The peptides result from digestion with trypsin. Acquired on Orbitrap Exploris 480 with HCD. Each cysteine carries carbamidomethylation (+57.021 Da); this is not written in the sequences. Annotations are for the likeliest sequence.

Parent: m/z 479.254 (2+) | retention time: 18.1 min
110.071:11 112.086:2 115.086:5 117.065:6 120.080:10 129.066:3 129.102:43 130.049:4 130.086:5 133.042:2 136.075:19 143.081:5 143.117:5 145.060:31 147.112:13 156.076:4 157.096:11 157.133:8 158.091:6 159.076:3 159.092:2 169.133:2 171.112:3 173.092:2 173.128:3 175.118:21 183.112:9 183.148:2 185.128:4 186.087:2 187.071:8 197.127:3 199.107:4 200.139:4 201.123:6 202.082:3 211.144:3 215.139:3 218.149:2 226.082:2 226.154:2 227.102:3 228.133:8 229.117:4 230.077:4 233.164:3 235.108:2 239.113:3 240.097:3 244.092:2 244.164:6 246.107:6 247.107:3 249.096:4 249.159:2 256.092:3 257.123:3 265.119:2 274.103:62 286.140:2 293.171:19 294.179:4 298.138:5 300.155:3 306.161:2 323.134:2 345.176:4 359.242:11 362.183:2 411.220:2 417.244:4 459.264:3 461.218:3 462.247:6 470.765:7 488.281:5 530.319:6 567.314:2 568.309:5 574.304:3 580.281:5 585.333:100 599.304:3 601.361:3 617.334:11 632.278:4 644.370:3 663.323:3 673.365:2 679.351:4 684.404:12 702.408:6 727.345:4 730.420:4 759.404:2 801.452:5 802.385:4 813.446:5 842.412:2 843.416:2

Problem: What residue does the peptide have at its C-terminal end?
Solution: R = arginine.

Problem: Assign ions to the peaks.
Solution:
R-NH3 immonium 112.09
a2 117.07
b2 145.06
int(AI-CO) 157.13
y1-NH3 158.09
int(GE-CO) 159.08
int(VP-CO) 169.13
y1 175.12
int(AI) 185.13
int(GE) 187.07
int(VP) 197.13
int(PE-CO) 199.11
int(EV-CO) 201.12
int(PE) 227.10
int(EV) 229.12
a3 246.11
b3-H2O 256.09
b3 274.10
int(GEV) 286.14
y5++ 293.17
int(PEA) 298.14
y3 359.24
int(PEAI) 411.22
y4 488.28
y5-NH3 568.31
y5 585.33
y6 684.40
y7 813.45

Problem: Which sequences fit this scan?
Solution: SGEVPEAIR
Estimated confidence: 99%
Competing matches: none close